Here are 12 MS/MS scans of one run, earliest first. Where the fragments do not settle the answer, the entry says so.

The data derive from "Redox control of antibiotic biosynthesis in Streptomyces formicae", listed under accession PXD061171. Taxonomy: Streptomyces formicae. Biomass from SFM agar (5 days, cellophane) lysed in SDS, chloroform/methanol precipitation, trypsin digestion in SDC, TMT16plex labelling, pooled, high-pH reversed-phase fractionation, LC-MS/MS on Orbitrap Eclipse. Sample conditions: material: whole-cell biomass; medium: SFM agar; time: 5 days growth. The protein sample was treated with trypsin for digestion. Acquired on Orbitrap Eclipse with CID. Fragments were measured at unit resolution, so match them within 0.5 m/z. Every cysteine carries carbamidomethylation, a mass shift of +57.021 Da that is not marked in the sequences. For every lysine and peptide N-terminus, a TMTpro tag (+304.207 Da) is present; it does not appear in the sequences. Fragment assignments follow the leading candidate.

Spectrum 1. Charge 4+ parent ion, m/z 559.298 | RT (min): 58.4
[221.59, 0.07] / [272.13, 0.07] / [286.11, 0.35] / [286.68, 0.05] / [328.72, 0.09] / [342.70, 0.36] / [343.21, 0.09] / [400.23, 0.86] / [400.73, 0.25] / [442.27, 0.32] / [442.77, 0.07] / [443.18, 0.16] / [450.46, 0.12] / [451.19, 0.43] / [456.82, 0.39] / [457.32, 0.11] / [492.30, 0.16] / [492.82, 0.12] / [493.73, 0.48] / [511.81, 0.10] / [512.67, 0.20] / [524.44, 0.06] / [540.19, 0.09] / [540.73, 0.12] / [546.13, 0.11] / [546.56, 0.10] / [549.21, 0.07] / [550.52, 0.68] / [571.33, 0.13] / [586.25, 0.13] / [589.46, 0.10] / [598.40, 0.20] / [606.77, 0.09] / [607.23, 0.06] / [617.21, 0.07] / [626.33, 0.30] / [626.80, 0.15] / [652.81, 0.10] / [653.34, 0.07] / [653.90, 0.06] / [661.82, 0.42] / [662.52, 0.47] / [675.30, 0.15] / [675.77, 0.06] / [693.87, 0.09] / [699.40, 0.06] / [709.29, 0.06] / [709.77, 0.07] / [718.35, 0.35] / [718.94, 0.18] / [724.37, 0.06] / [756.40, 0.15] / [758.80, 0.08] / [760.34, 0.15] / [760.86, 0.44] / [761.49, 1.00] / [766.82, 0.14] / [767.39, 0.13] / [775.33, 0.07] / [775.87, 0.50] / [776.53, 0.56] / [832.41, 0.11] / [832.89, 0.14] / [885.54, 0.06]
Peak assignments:
451.19  y1 +K
598.40  y2 +F
699.40  y3 +T
756.40  y4 +G
885.54  y5 +E
626.33  y8²⁺ +NN[+0.9840]H
661.82  y9²⁺ +A
718.35  y10²⁺ +L
775.87  y11²⁺ +D
832.89  y12²⁺ +L
442.27  b1 +H
221.59  b1²⁺
571.33  b2 +E
286.11  b2²⁺
342.70  b3²⁺ +L
400.23  b4²⁺ +D
456.82  b5²⁺ +L
492.30  b6²⁺ +A
549.21  b7²⁺ +N
606.77  b8²⁺ +N[+0.9840]
675.30  b9²⁺ +H
493.73  b10³⁺ +E
546.56  b12³⁺ +GT
511.81  y6²⁺ or y11-H2O³⁺
Putative peptide: HELDLANN[+0.9840]HEGTFK
Posterior probability: 75%
Not ruled out: HELDLAN[+0.9840]NHEGTFK (20%)
Same sequence; the site is what is uncertain.
Source protein: Outer membrane stress sensor protease DegS (KY5_2774, A0A291Q840)

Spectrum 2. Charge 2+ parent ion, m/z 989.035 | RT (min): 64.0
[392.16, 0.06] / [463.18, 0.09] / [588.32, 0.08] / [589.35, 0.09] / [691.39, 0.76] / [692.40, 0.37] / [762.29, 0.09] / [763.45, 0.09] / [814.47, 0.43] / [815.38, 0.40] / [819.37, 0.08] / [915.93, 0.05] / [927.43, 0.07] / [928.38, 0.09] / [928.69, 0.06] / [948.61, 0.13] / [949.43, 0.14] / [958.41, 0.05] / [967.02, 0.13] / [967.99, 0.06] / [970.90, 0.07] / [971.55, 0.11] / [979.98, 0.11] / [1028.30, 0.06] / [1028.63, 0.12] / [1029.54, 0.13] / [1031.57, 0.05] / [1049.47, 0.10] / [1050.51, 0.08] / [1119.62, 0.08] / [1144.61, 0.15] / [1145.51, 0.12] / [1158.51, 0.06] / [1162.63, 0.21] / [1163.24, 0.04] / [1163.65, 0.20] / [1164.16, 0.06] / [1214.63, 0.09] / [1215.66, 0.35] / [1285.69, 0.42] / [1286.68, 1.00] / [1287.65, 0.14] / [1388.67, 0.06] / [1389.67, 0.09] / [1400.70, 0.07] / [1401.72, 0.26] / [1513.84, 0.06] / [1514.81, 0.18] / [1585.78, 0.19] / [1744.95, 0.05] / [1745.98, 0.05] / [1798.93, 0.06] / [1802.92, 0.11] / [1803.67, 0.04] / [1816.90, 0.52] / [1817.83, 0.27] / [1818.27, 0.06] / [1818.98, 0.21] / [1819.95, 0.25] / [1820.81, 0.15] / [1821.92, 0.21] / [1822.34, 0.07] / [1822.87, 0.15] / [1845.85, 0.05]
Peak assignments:
588.32  y5
814.47  y7 +PE
927.43  y8 +L
1028.63  y9 +T
1214.63  y11 +GE
1285.69  y12 +A
1400.70  y13 +D
1513.84  y14 +L
392.16  b1 +S
463.18  b2 +A
691.39  b4 +LD
762.29  b5 +A
819.37  b6 +G
948.61  b7 +E
1049.47  b8 +T
1162.63  b9 +L
1388.67  b11 +PE
1031.57  b8-H2O
1144.61  b9-H2O
1585.78  b13-H2O
692.40  b4+i
1050.51  b8+i
1145.51  b9-H2O+i
Putative peptide: SALDAGETLPENTVVR isolated at M+1
Posterior probability: 65%
Not ruled out: SALDAGETLPEN[+0.9840]TVVR (30%)
A deamidated peptide is hard to tell from a heavier isotope of the unmodified one.
Source protein: Malonyl CoA-acyl carrier protein transacylase (KY5_7337, A0A291QLM9)

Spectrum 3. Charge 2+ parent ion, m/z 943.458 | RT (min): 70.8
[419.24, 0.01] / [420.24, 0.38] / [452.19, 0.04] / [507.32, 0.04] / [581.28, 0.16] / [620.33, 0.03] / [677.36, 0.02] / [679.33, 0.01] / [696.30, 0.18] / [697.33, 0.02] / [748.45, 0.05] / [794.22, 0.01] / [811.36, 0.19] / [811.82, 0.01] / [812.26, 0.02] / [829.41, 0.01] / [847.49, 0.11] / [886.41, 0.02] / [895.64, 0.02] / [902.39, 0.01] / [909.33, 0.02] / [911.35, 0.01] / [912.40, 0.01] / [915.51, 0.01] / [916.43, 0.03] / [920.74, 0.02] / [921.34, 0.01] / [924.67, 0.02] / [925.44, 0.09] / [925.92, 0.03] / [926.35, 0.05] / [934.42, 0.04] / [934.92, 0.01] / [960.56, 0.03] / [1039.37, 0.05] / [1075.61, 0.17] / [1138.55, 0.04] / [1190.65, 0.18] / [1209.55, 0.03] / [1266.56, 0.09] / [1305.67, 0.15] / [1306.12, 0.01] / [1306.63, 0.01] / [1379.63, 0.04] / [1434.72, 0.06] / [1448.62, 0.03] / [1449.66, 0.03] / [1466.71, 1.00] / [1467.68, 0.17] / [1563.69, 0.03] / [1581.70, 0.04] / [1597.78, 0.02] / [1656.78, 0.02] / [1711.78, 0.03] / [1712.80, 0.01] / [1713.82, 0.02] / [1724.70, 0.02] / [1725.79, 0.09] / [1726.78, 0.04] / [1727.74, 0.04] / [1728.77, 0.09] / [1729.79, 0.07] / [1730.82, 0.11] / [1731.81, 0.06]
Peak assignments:
452.19  y3 +YNR
581.28  y4 +E
696.30  y5 +D
811.36  y6 +D
1039.37  y8 +LD
1138.55  y9 +V
1209.55  y10 +A
1266.56  y11 +G
1379.63  y12 +I
1466.71  y13 +S
420.24  b1 +N[+0.9840]
507.32  b2 +S
620.33  b3 +I
677.36  b4 +G
748.45  b5 +A
847.49  b6 +V
960.56  b7 +L
1075.61  b8 +D
1190.65  b9 +D
1305.67  b10 +D
1434.72  b11 +E
1597.78  b12 +Y
1711.78  b13 +N
909.33  y7-NH3
1448.62  y13-H2O
1449.66  y13-NH3
934.42  parent-H2O²⁺
697.33  y5+i
1467.68  y13+i
1712.80  b13+i
Putative peptide: N[+0.9840]SIGAVLDDDEYNR
Posterior probability: 99%
Not ruled out: none found
Calculated monoisotopic mass: 1884.9026 Da; Bonds covered: 13 of 13; Source protein: Preprotein translocase subunit YajC (KY5_1301c, A0A291Q3N5)

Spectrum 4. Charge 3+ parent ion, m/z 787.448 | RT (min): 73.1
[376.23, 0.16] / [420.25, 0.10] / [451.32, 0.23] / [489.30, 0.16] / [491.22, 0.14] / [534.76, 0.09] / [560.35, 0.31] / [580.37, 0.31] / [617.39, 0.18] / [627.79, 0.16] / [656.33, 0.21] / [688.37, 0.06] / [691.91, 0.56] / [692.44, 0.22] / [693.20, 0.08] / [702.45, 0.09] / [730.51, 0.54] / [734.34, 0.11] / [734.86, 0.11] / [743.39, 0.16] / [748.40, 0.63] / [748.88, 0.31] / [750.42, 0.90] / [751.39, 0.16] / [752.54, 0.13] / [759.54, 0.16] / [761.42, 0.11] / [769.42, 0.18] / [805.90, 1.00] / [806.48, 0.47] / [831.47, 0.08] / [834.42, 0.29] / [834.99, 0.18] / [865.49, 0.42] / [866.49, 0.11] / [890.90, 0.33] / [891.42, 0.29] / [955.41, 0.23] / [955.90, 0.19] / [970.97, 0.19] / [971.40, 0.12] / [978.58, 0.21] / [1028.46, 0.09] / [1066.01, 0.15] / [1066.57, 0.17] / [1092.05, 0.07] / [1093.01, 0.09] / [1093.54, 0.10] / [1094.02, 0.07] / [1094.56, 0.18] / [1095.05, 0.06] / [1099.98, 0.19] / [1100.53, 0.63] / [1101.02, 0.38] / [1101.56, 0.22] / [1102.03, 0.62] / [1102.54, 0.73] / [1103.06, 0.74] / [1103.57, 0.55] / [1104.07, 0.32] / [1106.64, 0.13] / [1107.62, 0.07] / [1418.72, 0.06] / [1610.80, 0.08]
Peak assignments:
451.32  y1 +K
580.37  y2 +E
750.42  y4 +GL
865.49  y5 +N[+0.9840]
978.58  y6 +I
1106.64  y8 +GA
970.97  y12²⁺
420.25  b1 +D
491.22  b3²⁺ +KE
534.76  b4²⁺ +S
627.79  b5²⁺ +W
656.33  b6²⁺ +G
691.91  b7²⁺ +A
748.40  b8²⁺ +I
1610.80  b9 +N[+0.9840]
805.90  b9²⁺
834.42  b10²⁺ +G
890.90  b11²⁺ +L
955.41  b12²⁺ +E
751.39  y4+i
866.49  y5+i
1107.62  y8+i
Putative peptide: DKESWGAIN[+0.9840]GLEK
Posterior probability: 98%
Not ruled out: none found
Calculated monoisotopic mass: 2359.3205 Da; Bonds covered: 11 of 12; Source protein: Superoxide dismutase (KY5_2762, A0A291Q7L3)

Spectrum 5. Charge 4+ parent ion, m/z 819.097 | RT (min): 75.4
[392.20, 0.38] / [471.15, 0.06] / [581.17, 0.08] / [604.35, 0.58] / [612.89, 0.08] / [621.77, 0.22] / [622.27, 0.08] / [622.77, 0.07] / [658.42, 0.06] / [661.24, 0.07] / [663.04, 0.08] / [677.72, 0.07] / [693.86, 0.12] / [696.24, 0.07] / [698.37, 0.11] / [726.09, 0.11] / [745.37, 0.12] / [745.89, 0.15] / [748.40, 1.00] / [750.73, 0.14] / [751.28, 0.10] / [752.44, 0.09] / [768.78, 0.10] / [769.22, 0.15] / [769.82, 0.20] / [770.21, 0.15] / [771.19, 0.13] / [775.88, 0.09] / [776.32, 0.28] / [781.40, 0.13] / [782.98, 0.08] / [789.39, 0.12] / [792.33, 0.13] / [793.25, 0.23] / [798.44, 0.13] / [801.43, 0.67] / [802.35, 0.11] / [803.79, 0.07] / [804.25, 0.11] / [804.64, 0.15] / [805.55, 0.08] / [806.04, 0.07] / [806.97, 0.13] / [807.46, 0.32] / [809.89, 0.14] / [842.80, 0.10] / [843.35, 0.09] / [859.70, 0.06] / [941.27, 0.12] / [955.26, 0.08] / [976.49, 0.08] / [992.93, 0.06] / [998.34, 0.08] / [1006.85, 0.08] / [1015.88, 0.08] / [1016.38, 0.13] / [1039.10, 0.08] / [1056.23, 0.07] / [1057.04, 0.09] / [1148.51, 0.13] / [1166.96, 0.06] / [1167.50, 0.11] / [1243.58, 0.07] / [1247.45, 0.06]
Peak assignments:
621.77  y11²⁺
781.40  b4
998.34  b6 +CG
1016.38  b14²⁺
955.26  y8-H2O
941.27  b5 or y16²⁺
Putative peptide: TDPYCGYETYDFDVPTADTCDSYGR isolated at M+1
Posterior probability: 80%
Not ruled out: none found

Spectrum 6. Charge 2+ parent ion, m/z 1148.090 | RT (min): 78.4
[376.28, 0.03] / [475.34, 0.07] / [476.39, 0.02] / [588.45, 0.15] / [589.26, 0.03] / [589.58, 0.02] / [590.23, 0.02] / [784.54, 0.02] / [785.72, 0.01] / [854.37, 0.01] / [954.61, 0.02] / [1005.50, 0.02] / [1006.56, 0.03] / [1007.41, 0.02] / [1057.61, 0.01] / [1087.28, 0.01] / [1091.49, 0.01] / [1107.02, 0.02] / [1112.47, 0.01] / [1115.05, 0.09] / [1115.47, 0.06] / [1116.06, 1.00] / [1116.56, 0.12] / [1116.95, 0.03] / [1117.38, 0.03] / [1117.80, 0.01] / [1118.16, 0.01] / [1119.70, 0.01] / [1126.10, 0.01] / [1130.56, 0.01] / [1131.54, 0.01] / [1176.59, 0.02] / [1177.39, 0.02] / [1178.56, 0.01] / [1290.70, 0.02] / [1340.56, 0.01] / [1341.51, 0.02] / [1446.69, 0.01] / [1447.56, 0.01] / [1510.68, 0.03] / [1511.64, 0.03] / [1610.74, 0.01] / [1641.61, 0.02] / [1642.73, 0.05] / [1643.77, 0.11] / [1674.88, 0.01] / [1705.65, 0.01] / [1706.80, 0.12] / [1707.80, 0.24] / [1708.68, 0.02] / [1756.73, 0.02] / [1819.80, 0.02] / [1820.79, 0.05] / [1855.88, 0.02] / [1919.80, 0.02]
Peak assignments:
1510.68  y13
1706.80  y15 +PV
376.28  b1 +A
475.34  b2 +V
588.45  b3 +L
784.54  b5 +PV
954.61  b7 +GL
476.39  b2+i
1511.64  y13+i
Putative peptide: AVLPVGLYSSM[+15.9949]YATCN[+0.9840]AR isolated at M+1
Posterior probability: 40%
Not ruled out: AVLPVGLYSSM[+15.9949]YATCNAR isolated at M+2 (30%)
A deamidated peptide is hard to tell from a heavier isotope of the unmodified one.

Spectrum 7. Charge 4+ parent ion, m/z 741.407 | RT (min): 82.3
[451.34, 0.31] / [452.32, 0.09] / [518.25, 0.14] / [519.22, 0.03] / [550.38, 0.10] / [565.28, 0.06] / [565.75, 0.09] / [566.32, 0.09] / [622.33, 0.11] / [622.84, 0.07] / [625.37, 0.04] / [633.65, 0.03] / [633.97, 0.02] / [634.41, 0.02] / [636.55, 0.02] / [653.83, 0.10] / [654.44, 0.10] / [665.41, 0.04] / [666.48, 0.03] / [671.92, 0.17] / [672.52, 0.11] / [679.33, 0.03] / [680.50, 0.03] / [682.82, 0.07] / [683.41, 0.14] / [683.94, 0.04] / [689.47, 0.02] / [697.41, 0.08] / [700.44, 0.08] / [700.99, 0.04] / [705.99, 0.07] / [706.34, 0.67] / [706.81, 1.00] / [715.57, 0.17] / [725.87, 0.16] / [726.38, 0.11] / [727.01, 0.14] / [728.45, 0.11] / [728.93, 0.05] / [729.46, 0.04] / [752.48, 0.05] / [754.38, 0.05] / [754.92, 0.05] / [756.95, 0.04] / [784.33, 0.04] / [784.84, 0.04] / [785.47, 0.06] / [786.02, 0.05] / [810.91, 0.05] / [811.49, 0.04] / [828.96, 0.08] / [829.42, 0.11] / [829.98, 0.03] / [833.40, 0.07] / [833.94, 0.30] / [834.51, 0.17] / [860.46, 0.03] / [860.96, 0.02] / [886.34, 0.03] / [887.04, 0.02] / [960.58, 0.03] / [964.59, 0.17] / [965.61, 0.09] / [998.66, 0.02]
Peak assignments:
451.34  y1 +K
565.28  y2 +N
636.55  y3 +A
653.83  y10²⁺
725.87  y12²⁺ +GS
960.58  b7
728.45  b12²⁺
829.42  b15²⁺ +GGS
452.32  y1+i
Putative peptide: TAADPEALGIVIGGSGN[+0.9840]GEQIAANK
Posterior probability: 70%
Not ruled out: TAADPEALGIVIGGSGNGEQIAAN[+0.9840]K (5%)
Same sequence; the site is what is uncertain.

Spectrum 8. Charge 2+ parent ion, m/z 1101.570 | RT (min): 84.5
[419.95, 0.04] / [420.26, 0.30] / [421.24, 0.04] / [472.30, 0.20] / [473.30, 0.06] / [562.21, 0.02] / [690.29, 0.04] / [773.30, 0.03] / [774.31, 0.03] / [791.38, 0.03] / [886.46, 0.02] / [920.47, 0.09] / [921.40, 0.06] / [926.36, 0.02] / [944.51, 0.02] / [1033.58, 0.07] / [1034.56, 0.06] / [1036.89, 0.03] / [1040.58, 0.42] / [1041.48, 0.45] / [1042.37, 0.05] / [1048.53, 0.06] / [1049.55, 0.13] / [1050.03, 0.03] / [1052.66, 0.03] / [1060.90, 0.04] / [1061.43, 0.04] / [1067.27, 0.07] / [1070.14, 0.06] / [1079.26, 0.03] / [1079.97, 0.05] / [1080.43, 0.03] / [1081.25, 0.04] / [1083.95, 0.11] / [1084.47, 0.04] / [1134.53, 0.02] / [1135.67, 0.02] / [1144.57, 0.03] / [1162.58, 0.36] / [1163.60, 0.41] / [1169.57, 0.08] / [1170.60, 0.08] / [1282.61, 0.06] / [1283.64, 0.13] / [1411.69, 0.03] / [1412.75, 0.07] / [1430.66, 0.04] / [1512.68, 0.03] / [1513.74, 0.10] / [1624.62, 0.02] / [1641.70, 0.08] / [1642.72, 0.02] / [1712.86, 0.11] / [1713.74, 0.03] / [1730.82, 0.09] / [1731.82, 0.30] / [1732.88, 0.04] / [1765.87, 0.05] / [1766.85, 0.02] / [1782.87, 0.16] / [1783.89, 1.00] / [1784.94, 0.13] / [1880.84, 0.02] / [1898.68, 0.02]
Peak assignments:
472.30  y4
886.46  y7 +LWD
1040.58  y9 +PG
1169.57  y10 +E
1282.61  y11 +L
1512.68  y13 +TE
1782.87  y16 +AAQ
420.26  b1 +N[+0.9840]
562.21  b3 +AA
690.29  b4 +Q
791.38  b5 +T
920.47  b6 +E
1033.58  b7 +L
1162.58  b8 +E
1730.82  b13
1765.87  y16-NH3
1144.57  b8-H2O
1412.75  b11-NH3
1712.86  b13-H2O
421.24  b1+i
921.40  b6+i
1034.56  b7+i
1766.85  y16-NH3+i
Putative peptide: N[+0.9840]AAQTELEPGLWDSPLR
Posterior probability: 95%
Not ruled out: none found
Calculated monoisotopic mass: 2201.1289 Da; Bonds covered: 9 of 16; Source protein: Glutathione hydrolase proenzyme (KY5_6696, A0A291QJS0)

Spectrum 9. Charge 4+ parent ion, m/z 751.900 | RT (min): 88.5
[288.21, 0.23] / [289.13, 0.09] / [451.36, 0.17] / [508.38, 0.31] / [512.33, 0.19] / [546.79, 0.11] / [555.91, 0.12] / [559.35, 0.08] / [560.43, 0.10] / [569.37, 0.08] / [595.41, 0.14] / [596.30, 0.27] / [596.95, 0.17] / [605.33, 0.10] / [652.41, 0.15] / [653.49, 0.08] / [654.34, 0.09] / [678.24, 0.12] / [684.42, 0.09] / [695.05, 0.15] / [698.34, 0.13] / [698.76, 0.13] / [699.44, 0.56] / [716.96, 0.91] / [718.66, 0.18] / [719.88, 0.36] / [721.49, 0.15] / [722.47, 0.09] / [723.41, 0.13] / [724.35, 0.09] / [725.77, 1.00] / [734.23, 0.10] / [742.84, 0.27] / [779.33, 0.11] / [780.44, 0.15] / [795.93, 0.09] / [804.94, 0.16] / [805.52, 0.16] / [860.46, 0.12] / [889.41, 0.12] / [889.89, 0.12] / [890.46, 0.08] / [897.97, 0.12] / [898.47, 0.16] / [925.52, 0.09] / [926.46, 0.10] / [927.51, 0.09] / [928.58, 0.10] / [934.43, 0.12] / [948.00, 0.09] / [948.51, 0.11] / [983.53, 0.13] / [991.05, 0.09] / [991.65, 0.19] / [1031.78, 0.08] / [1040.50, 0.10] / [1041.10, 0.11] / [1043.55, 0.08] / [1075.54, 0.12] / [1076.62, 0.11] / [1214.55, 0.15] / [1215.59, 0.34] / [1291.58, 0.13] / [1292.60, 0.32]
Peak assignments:
451.36  y1 +K
508.38  y2 +G
595.41  y3 +S
652.41  y4 +G
925.52  y7 +GES
569.37  y9²⁺ +VL
804.94  y14²⁺
897.97  y16²⁺ +DA
948.00  y17²⁺ +V
991.05  y18²⁺ +S
860.46  b6
983.53  b17²⁺
721.49  y5-H2O
653.49  y4+i
Putative peptide: AVN[+0.9840]GVNYSVDAGETLAVLGESGSGK isolated at M+1
Posterior probability: 70%
Not ruled out: AVNGVN[+0.9840]YSVDAGETLAVLGESGSGK isolated at M+1 (15%)

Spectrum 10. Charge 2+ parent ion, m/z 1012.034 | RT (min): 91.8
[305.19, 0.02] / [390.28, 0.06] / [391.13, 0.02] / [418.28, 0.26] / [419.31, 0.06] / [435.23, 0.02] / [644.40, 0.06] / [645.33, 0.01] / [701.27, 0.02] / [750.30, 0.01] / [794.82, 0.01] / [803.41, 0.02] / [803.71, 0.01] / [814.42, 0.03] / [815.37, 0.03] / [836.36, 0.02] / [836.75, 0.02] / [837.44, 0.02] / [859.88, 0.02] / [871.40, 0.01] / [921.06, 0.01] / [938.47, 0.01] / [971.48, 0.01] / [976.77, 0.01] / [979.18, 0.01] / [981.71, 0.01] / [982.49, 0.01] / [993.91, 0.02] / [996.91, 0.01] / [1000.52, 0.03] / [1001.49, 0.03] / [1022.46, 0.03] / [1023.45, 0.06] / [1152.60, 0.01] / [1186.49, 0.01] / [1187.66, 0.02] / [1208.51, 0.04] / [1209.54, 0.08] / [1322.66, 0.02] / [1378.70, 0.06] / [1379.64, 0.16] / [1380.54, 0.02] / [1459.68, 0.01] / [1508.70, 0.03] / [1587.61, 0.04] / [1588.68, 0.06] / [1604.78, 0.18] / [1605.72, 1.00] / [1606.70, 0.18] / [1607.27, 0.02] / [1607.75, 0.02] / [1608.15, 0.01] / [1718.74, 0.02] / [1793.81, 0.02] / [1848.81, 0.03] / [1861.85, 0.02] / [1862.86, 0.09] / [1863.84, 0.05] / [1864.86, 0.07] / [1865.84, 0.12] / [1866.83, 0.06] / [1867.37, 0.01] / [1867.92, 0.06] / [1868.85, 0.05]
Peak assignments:
435.23  y3 +FLR
1023.45  y8
1209.54  y10 +GE
1322.66  y11 +L
1379.64  y12 +G
1508.70  y13 +E
1605.72  y14 +P
418.28  b1 +L
644.40  b3 +PE
814.42  b5 +GL
1000.52  b7 +GE
1459.68  b11
1848.81  b14 +EFL
1587.61  y14-H2O
390.28  a1
645.33  b3+i
1380.54  y12+i
1606.70  y14+i
Putative peptide: LPEGLGEWSGQ[+0.9840]EFLR
Posterior probability: 90%
Not ruled out: none found
Calculated monoisotopic mass: 2022.0383 Da; Bonds covered: 9 of 14; Source protein: Uncharacterized protein (KY5_1143c, A0A291Q353)

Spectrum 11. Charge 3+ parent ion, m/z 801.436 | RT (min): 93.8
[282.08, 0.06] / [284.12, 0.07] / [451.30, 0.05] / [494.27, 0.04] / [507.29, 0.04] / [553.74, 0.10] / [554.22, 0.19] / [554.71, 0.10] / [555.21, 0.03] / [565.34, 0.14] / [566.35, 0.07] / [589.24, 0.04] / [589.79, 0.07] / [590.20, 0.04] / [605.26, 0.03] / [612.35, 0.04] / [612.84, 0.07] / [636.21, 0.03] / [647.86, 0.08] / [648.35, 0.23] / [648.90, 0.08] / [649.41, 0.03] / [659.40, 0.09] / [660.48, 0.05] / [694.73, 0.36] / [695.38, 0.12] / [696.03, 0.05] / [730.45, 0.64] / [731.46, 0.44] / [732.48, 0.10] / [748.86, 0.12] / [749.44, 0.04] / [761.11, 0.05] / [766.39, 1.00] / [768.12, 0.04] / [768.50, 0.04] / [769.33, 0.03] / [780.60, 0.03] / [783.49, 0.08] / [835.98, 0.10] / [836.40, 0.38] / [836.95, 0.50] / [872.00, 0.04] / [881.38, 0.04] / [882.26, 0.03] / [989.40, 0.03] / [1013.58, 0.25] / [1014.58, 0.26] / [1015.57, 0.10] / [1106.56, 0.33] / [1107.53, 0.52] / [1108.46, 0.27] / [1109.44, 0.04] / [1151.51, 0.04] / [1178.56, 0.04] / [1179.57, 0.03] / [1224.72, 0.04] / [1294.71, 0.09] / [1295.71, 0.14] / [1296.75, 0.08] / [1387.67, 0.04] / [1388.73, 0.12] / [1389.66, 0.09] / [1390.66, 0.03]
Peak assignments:
605.26  y4
768.50  y5 +Y
881.38  y6 +L
1106.56  y9 +PGA
554.22  y9²⁺
589.24  y10²⁺ +A
1387.67  y12 +PL
694.73  y12²⁺
836.40  y15²⁺ +PGE
659.40  b4
730.45  b5 +A
1013.58  b8 +PGE
612.35  b10²⁺ +PL
1294.71  b11 +A
648.35  b11²⁺
Putative peptide: AGLIAPGEPLAPGALYDWER isolated at M+2
Posterior probability: 90%
Not ruled out: none found
Calculated monoisotopic mass: 2399.2810 Da; Bonds covered: 8 of 19; Source protein: Beta-lactamase class C penicillin binding protein (KY5_7014c, A0A291QKD1)

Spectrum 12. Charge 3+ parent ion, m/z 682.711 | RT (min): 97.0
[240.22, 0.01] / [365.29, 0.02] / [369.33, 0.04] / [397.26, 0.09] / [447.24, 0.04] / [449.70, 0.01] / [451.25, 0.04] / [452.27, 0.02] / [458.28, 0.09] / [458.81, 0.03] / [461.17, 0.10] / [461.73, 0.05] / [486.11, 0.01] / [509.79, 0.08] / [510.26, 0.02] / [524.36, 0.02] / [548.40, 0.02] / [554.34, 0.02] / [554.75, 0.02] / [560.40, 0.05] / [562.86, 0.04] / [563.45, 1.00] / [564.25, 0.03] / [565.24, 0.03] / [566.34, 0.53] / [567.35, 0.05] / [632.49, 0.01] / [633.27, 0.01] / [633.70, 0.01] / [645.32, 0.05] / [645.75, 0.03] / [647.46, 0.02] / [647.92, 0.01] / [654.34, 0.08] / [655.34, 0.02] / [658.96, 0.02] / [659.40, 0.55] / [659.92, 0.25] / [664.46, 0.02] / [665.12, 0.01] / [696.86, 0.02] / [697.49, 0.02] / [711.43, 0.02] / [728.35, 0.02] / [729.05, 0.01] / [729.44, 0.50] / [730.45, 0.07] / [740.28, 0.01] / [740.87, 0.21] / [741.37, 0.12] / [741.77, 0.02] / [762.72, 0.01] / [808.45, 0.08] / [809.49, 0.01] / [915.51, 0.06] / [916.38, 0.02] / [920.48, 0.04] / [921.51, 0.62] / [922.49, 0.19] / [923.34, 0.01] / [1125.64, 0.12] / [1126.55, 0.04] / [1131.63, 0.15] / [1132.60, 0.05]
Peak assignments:
451.25  y1 +K
566.34  y2 +N[+0.9840]
729.44  y3 +Y
915.51  y4 +W
458.28  y4²⁺
1125.64  y6 +PL
563.45  y6²⁺
654.34  b3 +DSF
808.45  b5 +PG
921.51  b6 +I
461.17  b6²⁺
509.79  b7²⁺ +P
1131.63  b8 +L
659.40  b9²⁺ +W
740.87  b10²⁺ +Y
711.43  y3-H2O
567.35  y2+i
655.34  b3+i
730.45  y3+i
809.49  b5+i
916.38  y4+i
922.49  b6+i
1126.55  y6+i
1132.60  b8+i
Putative peptide: DSFPGIPLWYN[+0.9840]K
Posterior probability: 98%
Not ruled out: none found
Calculated monoisotopic mass: 2045.1119 Da; Bonds covered: 8 of 11; Source protein: Dipeptide-binding ABC transporter, periplasmic substrate-binding component (KY5_5211, A0A291QEU3)